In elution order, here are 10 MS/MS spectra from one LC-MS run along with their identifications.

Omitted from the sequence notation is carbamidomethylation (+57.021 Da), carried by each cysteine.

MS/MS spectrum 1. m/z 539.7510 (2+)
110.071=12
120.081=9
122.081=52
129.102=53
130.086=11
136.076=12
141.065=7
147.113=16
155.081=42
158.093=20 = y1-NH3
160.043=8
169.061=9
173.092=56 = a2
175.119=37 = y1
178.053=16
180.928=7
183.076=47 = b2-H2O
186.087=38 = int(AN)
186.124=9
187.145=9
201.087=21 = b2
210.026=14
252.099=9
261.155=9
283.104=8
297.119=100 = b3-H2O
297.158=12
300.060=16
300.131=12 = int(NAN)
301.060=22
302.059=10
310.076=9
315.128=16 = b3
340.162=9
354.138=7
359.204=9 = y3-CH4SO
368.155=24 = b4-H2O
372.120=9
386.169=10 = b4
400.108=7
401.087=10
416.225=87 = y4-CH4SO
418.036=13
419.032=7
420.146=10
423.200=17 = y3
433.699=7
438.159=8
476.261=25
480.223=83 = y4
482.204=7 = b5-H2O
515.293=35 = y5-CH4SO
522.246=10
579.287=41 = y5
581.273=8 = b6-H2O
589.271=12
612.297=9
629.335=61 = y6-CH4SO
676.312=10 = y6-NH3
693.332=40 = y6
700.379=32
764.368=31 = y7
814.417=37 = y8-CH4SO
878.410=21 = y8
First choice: EANANVGTM(ox)R - 0.99
Modified residues: oxidation on M9
Calculated mass: 1077.4873 Da
Bond coverage: 7 of 9
Stretches of unproven order: E1-A2, T8-M9

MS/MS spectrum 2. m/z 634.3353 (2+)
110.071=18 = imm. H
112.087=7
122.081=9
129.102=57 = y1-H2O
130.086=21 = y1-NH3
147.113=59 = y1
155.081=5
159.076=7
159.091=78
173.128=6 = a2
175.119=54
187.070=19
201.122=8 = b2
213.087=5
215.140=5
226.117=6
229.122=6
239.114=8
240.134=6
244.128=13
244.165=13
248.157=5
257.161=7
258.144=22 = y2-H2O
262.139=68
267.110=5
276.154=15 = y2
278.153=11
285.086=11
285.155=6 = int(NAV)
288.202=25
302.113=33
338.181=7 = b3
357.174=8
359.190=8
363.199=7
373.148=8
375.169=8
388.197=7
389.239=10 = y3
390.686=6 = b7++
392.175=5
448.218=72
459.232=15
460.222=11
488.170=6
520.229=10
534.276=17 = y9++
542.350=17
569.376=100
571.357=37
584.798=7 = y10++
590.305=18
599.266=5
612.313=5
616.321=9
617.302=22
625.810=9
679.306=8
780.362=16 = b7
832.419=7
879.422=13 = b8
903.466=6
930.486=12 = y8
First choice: VTHEQNAVIEK - 0.99
Modified residues: none
Calculated mass: 1266.6568 Da
Bond coverage: 7 of 10
Stretches of unproven order: E4-A7

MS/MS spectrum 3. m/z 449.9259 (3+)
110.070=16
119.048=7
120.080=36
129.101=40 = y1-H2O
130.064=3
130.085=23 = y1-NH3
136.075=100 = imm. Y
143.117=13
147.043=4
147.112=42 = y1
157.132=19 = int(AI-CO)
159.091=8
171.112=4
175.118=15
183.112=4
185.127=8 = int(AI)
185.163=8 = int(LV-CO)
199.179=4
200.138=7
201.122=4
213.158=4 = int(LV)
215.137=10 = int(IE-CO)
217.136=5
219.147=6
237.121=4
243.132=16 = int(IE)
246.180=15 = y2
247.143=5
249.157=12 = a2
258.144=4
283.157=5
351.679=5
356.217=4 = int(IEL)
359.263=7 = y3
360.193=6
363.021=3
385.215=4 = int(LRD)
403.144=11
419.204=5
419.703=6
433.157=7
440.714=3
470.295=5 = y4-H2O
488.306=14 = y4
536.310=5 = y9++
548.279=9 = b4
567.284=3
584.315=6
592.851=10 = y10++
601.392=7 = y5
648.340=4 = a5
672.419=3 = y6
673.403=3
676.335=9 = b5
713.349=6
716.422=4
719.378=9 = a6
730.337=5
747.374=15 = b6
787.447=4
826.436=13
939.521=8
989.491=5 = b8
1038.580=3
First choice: YLRDQAIELVK - 0.99
Modified residues: none
Calculated mass: 1346.7558 Da
Bond coverage: 9 of 10
Stretches of unproven order: R3-D4

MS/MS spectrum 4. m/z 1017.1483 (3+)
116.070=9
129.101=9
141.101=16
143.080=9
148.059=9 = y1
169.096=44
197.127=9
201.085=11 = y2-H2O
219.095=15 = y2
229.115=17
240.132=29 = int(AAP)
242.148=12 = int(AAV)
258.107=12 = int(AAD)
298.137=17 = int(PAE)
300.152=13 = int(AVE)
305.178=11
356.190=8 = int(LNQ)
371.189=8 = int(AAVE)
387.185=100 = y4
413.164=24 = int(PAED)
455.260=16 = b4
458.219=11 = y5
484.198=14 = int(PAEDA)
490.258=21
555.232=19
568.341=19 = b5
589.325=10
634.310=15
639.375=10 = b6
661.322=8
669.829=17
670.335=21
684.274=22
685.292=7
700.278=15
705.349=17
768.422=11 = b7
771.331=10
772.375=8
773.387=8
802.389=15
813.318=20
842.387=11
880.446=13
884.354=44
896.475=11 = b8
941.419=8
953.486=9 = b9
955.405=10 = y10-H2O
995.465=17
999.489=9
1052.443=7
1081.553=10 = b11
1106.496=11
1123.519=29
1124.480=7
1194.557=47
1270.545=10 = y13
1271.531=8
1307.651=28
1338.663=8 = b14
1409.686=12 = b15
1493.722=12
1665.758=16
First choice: VLNQIAEQGGAADAAVEAAPAEDAAEEAPAAE - 0.90
Modified residues: none
Calculated mass: 3048.4160 Da
Bond coverage: 14 of 31
Stretches of unproven order: V1-Q4, G10-A11, A12-A14, V16-A19, P20-E27, P29-A30

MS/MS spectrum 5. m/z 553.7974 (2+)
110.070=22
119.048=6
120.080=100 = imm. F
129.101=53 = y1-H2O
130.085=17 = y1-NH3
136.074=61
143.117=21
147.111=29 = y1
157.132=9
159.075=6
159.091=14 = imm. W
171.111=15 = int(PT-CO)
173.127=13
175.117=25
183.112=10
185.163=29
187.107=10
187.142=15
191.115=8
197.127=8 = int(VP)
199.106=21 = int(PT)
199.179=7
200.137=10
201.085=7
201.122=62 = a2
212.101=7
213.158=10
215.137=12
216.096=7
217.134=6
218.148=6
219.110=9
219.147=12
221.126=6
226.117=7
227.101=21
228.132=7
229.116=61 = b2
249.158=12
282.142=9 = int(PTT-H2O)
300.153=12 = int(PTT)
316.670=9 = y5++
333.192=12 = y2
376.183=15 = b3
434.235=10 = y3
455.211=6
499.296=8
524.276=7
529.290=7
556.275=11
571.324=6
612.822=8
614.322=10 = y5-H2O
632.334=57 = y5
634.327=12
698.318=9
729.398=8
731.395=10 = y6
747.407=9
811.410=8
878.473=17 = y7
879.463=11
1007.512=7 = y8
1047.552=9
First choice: VEFVPTTWK - 0.99
Modified residues: none
Calculated mass: 1105.5808 Da
Bond coverage: 7 of 8
Stretches of unproven order: P5-T6

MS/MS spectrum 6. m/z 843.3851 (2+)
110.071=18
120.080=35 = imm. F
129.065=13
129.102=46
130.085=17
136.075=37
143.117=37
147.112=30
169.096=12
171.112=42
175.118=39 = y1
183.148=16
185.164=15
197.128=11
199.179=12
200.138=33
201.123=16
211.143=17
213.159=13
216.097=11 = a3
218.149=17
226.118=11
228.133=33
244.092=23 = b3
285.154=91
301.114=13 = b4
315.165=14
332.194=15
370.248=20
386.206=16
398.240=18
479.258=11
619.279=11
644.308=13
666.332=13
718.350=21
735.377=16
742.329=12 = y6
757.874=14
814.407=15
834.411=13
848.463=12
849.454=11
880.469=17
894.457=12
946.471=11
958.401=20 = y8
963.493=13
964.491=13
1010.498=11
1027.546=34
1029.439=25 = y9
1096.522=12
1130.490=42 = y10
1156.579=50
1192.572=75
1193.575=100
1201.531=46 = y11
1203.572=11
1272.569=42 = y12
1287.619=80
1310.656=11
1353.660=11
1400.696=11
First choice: ADGGLAATASEMMFASR - 0.99
Modified residues: none
Calculated mass: 1684.7549 Da
Bond coverage: 9 of 16
Stretches of unproven order: A1-G3, S10-E11, M12-S16

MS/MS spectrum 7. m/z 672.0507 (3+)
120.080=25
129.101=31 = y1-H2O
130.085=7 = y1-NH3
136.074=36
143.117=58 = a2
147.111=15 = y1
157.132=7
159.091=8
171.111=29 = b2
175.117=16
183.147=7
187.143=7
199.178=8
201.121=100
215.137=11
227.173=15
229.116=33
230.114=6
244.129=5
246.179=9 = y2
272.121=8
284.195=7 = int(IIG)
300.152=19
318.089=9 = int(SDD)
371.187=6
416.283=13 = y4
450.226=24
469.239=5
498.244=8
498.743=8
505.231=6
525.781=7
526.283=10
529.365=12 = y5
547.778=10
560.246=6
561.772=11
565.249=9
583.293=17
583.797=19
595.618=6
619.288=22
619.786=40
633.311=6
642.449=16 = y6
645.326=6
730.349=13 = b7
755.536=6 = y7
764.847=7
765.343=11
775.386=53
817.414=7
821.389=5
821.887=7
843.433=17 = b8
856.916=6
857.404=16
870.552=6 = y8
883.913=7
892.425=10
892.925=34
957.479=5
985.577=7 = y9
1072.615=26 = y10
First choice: AVMDKGQLVSDDIIIGLVK - 0.90
Modified residues: none
Calculated mass: 2013.1180 Da
Bond coverage: 12 of 18
Stretches of unproven order: A1-V2, M3-Q7, G16-L17

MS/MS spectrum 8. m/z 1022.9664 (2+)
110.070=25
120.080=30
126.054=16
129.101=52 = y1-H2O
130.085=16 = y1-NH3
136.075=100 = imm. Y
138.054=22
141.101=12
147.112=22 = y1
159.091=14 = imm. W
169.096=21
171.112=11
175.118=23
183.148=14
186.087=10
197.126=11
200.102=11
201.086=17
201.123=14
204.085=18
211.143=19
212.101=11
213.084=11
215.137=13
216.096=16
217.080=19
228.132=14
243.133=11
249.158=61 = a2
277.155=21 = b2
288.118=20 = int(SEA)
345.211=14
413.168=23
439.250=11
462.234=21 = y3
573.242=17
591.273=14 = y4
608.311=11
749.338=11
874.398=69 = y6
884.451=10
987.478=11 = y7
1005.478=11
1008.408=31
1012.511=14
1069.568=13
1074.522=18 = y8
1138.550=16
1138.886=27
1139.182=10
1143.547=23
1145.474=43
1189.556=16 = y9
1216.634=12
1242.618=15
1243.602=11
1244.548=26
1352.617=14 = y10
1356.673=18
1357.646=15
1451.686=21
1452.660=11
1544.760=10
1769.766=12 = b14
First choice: YISEAEYDSLPWEWEK - 0.99
Modified residues: none
Calculated mass: 2043.9102 Da
Bond coverage: 10 of 15
Stretches of unproven order: Y1-I2, S3-E6, P11-W12

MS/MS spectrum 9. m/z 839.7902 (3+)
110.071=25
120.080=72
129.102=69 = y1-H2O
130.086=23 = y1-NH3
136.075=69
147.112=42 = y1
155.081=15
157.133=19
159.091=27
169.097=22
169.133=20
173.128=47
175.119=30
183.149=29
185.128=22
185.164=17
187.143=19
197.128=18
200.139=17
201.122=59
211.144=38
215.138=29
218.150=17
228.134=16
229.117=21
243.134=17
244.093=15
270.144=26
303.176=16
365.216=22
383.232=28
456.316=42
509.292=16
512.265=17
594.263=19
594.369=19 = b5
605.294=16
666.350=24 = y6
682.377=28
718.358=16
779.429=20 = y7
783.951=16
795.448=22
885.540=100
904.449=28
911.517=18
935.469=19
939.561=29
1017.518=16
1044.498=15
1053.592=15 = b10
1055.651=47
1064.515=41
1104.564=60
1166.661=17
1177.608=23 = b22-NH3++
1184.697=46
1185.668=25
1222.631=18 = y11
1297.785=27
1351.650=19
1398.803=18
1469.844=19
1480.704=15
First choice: RQPVLLGTTSIENSELLSSMLTK - 0.90
Modified residues: none
Calculated mass: 2516.3520 Da
Bond coverage: 6 of 22
Stretches of unproven order: R1-L5, L6-S10, I11-E12, N13-L16, S18-T22

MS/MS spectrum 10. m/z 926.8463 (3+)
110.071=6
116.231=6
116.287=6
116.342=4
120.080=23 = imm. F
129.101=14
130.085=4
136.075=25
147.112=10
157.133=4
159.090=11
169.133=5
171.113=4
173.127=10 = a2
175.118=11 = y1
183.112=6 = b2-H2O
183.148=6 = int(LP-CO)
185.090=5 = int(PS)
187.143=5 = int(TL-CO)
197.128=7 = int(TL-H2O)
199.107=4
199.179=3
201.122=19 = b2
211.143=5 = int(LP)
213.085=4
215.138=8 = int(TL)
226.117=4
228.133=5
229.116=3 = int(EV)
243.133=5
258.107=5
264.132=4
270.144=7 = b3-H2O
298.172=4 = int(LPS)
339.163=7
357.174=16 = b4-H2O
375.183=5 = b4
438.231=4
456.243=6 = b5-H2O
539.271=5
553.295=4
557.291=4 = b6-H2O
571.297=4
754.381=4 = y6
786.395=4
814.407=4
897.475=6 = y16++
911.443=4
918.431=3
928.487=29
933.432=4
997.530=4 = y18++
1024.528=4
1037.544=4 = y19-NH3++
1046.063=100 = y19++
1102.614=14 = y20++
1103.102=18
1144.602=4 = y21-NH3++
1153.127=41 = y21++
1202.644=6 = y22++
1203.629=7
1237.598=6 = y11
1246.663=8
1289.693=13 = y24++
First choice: VTSSVTLPSLVSTIRPGTEVTMTVFR - 0.90
Modified residues: none
Calculated mass: 2777.4997 Da
Bond coverage: 10 of 25
Stretches of unproven order: V1-T2, S9-L10, V11-R15, P16-V20, T21-F25

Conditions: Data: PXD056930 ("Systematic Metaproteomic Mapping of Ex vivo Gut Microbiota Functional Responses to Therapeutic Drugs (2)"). Ex vivo fecal microbiota cultured with drugs; proteins trypsin-digested; label-free nanoLC-MS/MS on C18 tip column, 1 h gradient, Orbitrap Exploris 480, DDA top-15 HCD. Experimental condition: organism: human gut metagenome; material: feces (ex vivo cultured gut microbiota). The digestion used trypsin. Spectra were acquired by HCD fragmentation; the instrument was Orbitrap Exploris 480.